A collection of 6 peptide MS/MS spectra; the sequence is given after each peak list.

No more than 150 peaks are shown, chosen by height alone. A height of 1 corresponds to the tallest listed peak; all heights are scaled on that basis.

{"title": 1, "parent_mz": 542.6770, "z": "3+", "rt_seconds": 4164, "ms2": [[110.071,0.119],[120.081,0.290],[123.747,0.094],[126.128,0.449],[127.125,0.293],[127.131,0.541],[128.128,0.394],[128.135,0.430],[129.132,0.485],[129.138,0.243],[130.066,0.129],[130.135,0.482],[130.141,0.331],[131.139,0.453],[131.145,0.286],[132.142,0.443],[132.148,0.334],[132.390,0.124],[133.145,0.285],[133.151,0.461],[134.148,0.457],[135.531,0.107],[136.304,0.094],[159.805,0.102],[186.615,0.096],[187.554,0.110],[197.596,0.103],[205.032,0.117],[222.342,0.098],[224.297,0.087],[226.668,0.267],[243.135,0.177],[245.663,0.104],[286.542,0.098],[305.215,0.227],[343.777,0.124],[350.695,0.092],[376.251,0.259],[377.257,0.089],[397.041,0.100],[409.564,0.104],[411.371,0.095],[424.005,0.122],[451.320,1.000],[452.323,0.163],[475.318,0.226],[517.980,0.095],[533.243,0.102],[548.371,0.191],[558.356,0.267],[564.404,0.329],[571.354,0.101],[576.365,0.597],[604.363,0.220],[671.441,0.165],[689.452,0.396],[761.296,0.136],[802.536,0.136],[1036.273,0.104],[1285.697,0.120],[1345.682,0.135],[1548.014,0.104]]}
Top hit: (tmtpro)-AVTILEMIK(tmtpro) [almost certain, 99%]
Taxon: Homo sapiens
Annotation: y1 at 451.320 | b3 at 576.365 | reporter at 127.131 | reporter at 129.132 | reporter at 130.135 | reporter at 133.151 | reporter at 134.148 | reporter at 131.139 | reporter at 126.128 | reporter at 132.142 | reporter at 128.135 | b4 at 689.452 | reporter at 128.128 | reporter at 132.148 | reporter at 130.141 | y2 at 564.404 | reporter at 127.125 | reporter at 131.145 | reporter at 133.145 | b3-H2O at 558.356 | b1 at 376.251 | reporter at 129.138 | cleaved tag at 305.215 | b2 at 475.318 | a3 at 548.371 | internal LE at 243.135 | b4-H2O at 671.441 | y1 iso1 at 452.323 | b5 at 802.536 | b1 iso1 at 377.257

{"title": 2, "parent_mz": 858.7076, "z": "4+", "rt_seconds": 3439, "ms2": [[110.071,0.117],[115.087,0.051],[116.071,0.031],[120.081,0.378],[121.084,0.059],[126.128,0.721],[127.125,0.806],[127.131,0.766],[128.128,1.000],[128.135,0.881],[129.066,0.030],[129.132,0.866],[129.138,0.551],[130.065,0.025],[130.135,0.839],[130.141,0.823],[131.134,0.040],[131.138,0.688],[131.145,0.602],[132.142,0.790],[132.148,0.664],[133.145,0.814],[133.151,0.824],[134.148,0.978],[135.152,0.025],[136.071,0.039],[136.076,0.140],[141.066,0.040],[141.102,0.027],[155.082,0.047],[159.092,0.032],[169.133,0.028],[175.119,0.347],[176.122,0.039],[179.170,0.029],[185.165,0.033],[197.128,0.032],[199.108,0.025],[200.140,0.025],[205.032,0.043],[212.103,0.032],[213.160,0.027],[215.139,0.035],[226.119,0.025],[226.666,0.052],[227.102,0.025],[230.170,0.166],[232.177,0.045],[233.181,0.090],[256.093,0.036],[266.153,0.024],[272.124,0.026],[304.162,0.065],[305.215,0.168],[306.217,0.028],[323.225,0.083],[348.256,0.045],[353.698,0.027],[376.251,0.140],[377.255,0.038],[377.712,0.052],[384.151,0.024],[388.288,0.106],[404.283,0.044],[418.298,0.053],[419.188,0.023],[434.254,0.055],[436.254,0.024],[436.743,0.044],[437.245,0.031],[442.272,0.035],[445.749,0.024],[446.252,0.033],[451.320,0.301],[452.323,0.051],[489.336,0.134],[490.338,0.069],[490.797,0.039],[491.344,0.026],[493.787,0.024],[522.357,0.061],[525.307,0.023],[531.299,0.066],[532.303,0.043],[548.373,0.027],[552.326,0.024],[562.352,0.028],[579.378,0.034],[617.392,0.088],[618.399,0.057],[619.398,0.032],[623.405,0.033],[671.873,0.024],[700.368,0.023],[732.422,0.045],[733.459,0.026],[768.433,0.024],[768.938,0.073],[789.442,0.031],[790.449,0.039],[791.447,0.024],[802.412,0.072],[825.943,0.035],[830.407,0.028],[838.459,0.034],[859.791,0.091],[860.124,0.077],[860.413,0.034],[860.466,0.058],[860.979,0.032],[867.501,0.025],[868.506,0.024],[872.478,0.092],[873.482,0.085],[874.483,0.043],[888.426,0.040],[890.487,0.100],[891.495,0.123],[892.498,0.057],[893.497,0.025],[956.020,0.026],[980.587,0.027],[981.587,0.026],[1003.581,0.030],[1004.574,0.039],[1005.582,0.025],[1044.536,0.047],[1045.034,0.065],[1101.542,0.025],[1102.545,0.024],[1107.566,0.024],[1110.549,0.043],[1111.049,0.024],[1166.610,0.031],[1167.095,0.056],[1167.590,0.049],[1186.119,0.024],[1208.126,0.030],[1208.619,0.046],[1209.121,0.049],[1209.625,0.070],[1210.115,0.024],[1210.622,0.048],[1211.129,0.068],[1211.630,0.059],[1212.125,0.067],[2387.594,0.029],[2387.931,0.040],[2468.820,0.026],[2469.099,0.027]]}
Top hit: (tmtpro)-AIQDGTIVLMGTYDDGATK(tmtpro)LNDEARR [highly likely, 90%]
Taxon: Homo sapiens
Annotation: reporter at 128.128 | reporter at 134.148 | reporter at 128.135 | reporter at 129.132 | reporter at 130.135 | reporter at 133.151 | reporter at 130.141 | reporter at 133.145 | reporter at 127.125 | reporter at 132.142 | reporter at 127.131 | reporter at 126.128 | reporter at 131.138 | reporter at 132.148 | reporter at 131.145 | reporter at 129.138 | y1 at 175.119 | cleaved tag at 305.215 | b1 at 376.251 | Y immonium at 136.076 | b2 at 489.336 | b6 at 890.487 | b6-H2O at 872.478 | b3 at 617.392 | b6-H2O iso1 at 873.482 | b2 iso1 at 490.338 | y4 at 531.299 | b3 iso1 at 618.399 | b4 at 732.422 | a1 at 348.256 | y4 iso1 at 532.303 | b6-H2O iso2 at 874.483 | reporter at 131.134 | y1 iso1 at 176.122 | b1 iso1 at 377.255 | b3 iso2 at 619.398 | b5 at 789.442 | b7 at 1003.581 | cleaved tag iso1 at 306.217 | b2 iso2 at 491.344 | reporter at 135.152 | y4 2+ at 266.153

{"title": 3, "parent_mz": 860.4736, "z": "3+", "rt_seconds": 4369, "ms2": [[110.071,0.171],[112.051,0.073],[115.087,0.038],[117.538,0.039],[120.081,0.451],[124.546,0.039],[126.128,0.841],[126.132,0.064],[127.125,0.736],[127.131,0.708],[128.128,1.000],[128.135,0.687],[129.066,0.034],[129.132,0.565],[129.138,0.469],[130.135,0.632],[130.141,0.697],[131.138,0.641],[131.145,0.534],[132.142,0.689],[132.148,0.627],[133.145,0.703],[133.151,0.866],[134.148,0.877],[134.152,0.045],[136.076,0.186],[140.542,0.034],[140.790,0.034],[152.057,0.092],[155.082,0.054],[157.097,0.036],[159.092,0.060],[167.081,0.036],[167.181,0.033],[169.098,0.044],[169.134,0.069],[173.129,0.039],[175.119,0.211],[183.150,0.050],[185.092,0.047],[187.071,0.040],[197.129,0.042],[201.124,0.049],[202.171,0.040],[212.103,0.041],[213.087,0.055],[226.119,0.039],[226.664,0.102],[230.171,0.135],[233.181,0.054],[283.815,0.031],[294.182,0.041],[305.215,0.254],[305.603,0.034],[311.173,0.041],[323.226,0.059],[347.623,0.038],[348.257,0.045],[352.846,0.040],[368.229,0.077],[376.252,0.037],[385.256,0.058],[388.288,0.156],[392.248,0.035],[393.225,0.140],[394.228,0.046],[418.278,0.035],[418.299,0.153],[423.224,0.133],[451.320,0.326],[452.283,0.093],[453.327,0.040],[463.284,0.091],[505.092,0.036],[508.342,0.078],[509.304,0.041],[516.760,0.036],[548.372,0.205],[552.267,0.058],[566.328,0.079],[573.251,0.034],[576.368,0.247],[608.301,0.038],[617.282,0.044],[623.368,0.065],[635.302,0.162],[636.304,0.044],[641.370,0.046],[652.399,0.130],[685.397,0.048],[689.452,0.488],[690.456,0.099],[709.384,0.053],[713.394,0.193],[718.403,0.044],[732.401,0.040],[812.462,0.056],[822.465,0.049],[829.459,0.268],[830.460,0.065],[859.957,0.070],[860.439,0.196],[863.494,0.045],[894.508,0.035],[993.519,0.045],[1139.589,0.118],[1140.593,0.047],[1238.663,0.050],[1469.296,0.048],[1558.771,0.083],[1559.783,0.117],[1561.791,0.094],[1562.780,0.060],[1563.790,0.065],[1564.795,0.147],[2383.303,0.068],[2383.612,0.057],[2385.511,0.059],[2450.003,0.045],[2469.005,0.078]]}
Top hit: (tmtpro)-SALIPPVEETVFYPSPYPIR [almost certain, 99%]
Taxon: Homo sapiens
Annotation: reporter at 128.128 | reporter at 134.148 | reporter at 133.151 | reporter at 126.128 | reporter at 127.125 | reporter at 127.131 | reporter at 133.145 | reporter at 130.141 | reporter at 132.142 | reporter at 128.135 | reporter at 131.138 | reporter at 130.135 | reporter at 132.148 | reporter at 129.132 | reporter at 131.145 | b4 at 689.452 | reporter at 129.138 | F immonium at 120.081 | y7 at 829.459 | cleaved tag at 305.215 | b3 at 576.368 | y1 at 175.119 | a3 at 548.372 | Y immonium at 136.076 | internal PPVE at 423.224 | y9 at 1139.589 | b4 iso1 at 690.456 | b2 at 463.284 | y3-NH3 at 368.229 | y7 iso1 at 830.460 | reporter at 126.132 | y3 at 385.256 | internal PPVEE at 552.267 | y10 at 1238.663 | y9 iso1 at 1140.593 | y17-H2O 2+ at 993.519 | reporter at 134.152 | internal PPV at 294.182 | y6 at 732.401 | b1 at 392.248

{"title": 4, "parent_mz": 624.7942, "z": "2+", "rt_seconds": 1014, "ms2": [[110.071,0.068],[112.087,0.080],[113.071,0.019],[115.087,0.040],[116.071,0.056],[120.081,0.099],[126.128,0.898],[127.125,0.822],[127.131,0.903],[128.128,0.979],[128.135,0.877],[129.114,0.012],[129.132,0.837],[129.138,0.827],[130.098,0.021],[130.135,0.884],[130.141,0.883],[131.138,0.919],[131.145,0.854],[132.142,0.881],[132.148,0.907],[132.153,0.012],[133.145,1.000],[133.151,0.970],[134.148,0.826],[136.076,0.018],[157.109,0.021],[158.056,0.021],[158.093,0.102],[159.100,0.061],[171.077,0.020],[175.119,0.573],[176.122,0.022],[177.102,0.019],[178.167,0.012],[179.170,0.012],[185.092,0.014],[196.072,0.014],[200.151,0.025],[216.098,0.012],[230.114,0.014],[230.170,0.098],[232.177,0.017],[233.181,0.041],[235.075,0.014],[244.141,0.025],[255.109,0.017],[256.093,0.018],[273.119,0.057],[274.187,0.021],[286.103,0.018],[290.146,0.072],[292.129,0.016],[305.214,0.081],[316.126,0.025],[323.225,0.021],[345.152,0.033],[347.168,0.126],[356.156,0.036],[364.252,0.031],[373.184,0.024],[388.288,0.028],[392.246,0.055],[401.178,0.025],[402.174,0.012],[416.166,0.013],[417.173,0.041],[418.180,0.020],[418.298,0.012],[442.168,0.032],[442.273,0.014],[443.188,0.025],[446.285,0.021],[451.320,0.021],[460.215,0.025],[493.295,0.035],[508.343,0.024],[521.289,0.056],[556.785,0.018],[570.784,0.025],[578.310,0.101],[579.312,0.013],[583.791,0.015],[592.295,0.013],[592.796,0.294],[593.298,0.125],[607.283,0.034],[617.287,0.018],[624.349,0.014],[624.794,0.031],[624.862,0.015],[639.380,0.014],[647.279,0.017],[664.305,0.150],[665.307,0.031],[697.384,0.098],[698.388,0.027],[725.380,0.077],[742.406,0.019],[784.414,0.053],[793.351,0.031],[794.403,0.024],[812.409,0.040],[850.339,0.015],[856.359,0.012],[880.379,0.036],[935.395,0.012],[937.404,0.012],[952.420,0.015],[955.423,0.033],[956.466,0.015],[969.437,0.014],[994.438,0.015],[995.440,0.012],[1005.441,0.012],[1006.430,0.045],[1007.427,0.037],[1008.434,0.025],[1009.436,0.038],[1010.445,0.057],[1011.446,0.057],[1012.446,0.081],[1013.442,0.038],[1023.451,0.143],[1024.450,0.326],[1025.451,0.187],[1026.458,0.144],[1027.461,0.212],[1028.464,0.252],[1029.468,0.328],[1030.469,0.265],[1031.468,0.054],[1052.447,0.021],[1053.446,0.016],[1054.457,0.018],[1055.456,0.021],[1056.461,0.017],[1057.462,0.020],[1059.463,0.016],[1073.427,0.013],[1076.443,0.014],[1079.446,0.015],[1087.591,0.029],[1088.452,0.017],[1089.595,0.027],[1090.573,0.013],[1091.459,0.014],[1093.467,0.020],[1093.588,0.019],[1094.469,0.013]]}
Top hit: (tmtpro)-SEGFSM(ox)DR [almost certain, 99%]
Taxon: Homo sapiens
Annotation: reporter at 133.145 | reporter at 128.128 | reporter at 133.151 | reporter at 131.138 | reporter at 132.148 | reporter at 127.131 | reporter at 126.128 | reporter at 130.135 | reporter at 130.141 | reporter at 132.142 | reporter at 128.135 | reporter at 131.145 | reporter at 129.132 | reporter at 129.138 | reporter at 134.148 | reporter at 127.125 | y1 at 175.119 | precursor-CH4SO 2+ at 592.796 | y6-CH4SO at 664.305 | precursor-CH4SO 2+ iso1 at 593.298 | y1-NH3 at 158.093 | b3 at 578.310 | F immonium at 120.081 | a4 at 697.384 | cleaved tag at 305.214 | R-NH3 immonium at 112.087 | b4 at 725.380 | y2 at 290.146 | y2-NH3 at 273.119 | b2 at 521.289 | b1 at 392.246 | a5 at 784.414 | b5 at 812.409 | a2 at 493.295 | y5-CH4SO at 607.283 | y6-CH4SO iso1 at 665.307 | a1 at 364.252 | y7-CH4SO at 793.351 | precursor 2+ at 624.794 | a4 iso1 at 698.388 | y4-CH4SO at 460.215 | y3-CH4SO at 373.184 | b5-H2O at 794.403 | y1 iso1 at 176.122 | y1-H2O at 157.109 | internal GFS at 292.129 | b3 iso1 at 579.312 | reporter at 132.153 | R immonium at 129.114

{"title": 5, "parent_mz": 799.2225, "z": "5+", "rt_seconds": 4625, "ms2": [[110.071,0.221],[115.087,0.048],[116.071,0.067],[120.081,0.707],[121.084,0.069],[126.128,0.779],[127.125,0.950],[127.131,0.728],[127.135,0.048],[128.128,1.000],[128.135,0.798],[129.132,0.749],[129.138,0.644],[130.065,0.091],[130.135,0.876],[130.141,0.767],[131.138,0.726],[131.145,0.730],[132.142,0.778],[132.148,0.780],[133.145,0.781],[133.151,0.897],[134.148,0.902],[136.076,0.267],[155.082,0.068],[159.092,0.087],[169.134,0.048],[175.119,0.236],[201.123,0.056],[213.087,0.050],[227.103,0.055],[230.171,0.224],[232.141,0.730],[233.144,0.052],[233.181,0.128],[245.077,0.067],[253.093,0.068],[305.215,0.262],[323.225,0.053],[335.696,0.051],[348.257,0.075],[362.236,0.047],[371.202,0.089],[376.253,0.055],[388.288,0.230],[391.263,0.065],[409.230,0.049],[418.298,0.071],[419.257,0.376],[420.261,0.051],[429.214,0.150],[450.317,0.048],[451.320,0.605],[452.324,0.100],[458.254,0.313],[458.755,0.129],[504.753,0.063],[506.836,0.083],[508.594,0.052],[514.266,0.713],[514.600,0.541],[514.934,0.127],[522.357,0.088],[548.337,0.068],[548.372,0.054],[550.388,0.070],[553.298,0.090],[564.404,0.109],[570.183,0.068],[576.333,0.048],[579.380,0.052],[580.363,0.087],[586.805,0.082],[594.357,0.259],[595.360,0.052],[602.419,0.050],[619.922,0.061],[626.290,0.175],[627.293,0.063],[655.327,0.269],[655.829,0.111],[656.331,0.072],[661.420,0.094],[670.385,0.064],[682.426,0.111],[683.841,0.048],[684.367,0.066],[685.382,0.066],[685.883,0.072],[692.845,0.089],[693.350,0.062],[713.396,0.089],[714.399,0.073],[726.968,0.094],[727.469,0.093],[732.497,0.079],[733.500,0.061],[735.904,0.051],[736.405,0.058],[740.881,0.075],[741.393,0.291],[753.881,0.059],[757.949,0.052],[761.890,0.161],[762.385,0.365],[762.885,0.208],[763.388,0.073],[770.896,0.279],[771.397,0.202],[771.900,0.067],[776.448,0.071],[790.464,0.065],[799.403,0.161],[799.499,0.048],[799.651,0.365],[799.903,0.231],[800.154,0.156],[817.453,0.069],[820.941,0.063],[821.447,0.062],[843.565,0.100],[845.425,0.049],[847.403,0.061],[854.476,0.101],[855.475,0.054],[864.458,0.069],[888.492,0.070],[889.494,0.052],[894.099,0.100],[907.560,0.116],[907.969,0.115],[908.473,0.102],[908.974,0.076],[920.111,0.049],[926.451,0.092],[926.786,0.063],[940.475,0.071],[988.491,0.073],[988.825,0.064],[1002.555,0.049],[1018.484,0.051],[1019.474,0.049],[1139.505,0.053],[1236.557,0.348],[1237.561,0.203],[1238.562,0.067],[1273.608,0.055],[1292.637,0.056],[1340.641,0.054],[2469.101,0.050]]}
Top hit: (tmtpro)-AFAM(ox)IIDK(tmtpro)LEEDISSSM(ox)TNSTAASRPPVTLR [highly likely, 90%]
Taxon: Homo sapiens
Annotation: reporter at 128.128 | reporter at 127.125 | reporter at 134.148 | reporter at 133.151 | reporter at 130.135 | reporter at 128.135 | reporter at 133.145 | reporter at 132.148 | reporter at 126.128 | reporter at 132.142 | reporter at 130.141 | reporter at 129.132 | reporter at 131.145 | reporter at 127.131 | reporter at 131.138 | F immonium at 120.081 | reporter at 129.138 | b4 at 741.393 | cleaved tag at 305.215 | b3 at 594.357 | y1 at 175.119 | y6 at 682.426 | b5 at 854.476 | a4 at 713.396 | a1 at 348.257 | a4 iso1 at 714.399 | y13 2+ iso1 at 685.883 | F immonium iso1 at 121.084 | y13 2+ at 685.382 | y14 2+ iso1 at 736.405 | b1 at 376.253 | b5 iso1 at 855.475 | b8 2+ at 757.949 | b3 iso1 at 595.360 | y14 2+ at 735.904 | reporter at 127.135 | y11-NH3 2+ at 576.333

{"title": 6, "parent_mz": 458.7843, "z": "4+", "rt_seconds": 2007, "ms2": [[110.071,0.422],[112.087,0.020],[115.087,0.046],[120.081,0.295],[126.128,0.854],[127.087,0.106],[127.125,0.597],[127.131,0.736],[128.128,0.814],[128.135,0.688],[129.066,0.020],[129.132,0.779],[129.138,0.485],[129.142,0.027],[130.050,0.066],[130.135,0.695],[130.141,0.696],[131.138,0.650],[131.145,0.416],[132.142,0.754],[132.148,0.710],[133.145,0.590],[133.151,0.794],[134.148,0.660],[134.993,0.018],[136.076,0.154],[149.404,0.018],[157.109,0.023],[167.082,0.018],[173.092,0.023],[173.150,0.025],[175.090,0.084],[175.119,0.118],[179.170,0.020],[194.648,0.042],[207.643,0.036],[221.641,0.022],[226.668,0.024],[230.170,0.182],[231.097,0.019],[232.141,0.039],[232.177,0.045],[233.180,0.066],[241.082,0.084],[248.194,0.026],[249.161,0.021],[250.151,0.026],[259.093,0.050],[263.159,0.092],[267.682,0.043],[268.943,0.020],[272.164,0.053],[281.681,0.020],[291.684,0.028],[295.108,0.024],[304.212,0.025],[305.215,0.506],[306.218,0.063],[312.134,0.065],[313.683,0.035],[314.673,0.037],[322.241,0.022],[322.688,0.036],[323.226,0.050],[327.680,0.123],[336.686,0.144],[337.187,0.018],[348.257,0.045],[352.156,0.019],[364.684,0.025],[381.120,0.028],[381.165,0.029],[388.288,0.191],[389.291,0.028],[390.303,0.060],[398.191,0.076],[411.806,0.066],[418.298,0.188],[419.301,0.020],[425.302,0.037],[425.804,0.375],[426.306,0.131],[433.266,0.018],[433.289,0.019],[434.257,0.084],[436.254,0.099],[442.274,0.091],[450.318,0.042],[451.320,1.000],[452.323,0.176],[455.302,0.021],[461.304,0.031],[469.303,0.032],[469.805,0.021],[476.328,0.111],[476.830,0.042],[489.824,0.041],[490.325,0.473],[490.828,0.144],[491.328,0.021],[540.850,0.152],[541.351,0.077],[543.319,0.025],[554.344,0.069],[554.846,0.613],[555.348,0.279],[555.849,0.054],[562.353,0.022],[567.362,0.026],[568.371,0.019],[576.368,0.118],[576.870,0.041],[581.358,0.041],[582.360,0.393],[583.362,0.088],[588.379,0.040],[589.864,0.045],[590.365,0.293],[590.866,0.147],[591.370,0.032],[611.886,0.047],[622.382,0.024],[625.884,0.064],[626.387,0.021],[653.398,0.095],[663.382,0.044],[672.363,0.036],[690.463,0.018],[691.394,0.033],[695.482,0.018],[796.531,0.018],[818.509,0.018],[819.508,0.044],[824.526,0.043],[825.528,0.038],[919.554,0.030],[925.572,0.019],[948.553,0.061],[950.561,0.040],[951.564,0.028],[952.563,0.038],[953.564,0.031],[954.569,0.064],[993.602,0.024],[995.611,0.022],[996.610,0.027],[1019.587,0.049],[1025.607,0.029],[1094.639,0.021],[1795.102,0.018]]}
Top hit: (tmtpro)-LK(tmtpro)EEAAMK(tmtpro) [almost certain, 99%]
Taxon: Homo sapiens
Annotation: y1 at 451.320 | reporter at 126.128 | reporter at 128.128 | reporter at 133.151 | reporter at 129.132 | reporter at 132.142 | reporter at 127.131 | reporter at 132.148 | reporter at 130.141 | reporter at 130.135 | reporter at 128.135 | reporter at 134.148 | reporter at 131.138 | b4 2+ at 554.846 | reporter at 127.125 | reporter at 133.145 | cleaved tag at 305.215 | reporter at 129.138 | b3 2+ at 490.325 | reporter at 131.145 | y2 at 582.360 | b2 2+ at 425.804 | b5 2+ at 590.365 | b4 2+ iso1 at 555.348 | b1 at 418.298 | y1 iso1 at 452.323 | b5 2+ iso1 at 590.866 | b3 2+ iso1 at 490.828 | b2 2+ iso1 at 426.306 | y3 at 653.398 | y2 iso1 at 583.362 | internal EE-H2O at 241.082 | b6 2+ at 625.884 | cleaved tag iso1 at 306.218 | a1 at 390.303 | b4 2+ iso2 at 555.849 | internal EE at 259.093 | b5-H2O 2+ at 581.358 | internal K(tmtpro)EE at 691.394 | b5 2+ iso2 at 591.370 | y2 2+ at 291.684 | reporter at 129.142 | internal K(tmtpro)E at 562.353 | b3 2+ iso2 at 491.328 | b6 2+ iso1 at 626.387 | b1 iso1 at 419.301 | internal EE-CO at 231.097

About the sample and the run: This one is from Homo sapiens. Sample conditions: strain: LNCaP; material: nuclear lysate. The enzyme used for digestion was trypsin. Spectra were acquired by HCD fragmentation; the instrument was Orbitrap Exploris 480.